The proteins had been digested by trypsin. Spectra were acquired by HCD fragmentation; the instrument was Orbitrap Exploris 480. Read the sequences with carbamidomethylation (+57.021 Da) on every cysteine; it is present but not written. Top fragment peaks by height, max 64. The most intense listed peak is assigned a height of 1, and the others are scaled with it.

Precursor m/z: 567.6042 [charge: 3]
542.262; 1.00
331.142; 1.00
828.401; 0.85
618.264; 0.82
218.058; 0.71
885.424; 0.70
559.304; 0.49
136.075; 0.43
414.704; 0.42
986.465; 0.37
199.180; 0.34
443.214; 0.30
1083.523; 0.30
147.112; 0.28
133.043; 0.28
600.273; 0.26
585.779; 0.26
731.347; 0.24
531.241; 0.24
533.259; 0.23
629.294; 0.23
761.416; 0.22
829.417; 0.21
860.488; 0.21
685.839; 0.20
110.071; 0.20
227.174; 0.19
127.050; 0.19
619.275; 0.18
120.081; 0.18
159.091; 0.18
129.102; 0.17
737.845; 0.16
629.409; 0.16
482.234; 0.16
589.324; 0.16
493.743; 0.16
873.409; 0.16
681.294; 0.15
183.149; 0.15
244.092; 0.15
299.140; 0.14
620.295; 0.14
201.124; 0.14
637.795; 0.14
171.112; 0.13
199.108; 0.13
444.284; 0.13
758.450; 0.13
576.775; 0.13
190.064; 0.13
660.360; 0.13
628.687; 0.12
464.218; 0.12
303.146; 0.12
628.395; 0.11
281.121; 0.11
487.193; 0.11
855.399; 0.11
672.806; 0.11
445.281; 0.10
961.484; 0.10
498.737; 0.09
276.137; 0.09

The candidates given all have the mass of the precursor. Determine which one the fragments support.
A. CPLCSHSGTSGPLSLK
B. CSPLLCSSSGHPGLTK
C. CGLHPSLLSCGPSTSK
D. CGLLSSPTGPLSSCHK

D, which is CGLLSSPTGPLSSCHK. b and y ions with a match: 1 for A, 1 for B, 4 for C and 17 for D.

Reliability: confident
Annotation:
m/z 110.071: imm. H
m/z 129.102: y1-H2O
m/z 133.043: a1
m/z 147.112: y1
m/z 171.112: int(GL)
m/z 190.064: a2
m/z 199.108: int(PT)
m/z 199.180: int(LL-CO)
m/z 201.124: int(LS)
m/z 218.058: b2
m/z 227.174: int(LL)
m/z 303.146: a3
m/z 331.142: b3
m/z 414.704: y7 2+
m/z 443.214: y8 2+
m/z 493.743: y9 2+
m/z 533.259: y10-H2O 2+
m/z 542.262: y10 2+
m/z 576.775: y11-H2O 2+
m/z 585.779: y11 2+
m/z 600.273: b6-H2O
m/z 618.264: y5
m/z 620.295: y12-H2O 2+
m/z 629.294: y12 2+
m/z 685.839: y13 2+
m/z 731.347: y6
m/z 828.401: y7
m/z 855.399: b9-H2O
m/z 873.409: b9
m/z 885.424: y8
m/z 986.465: y9
m/z 1083.523: y10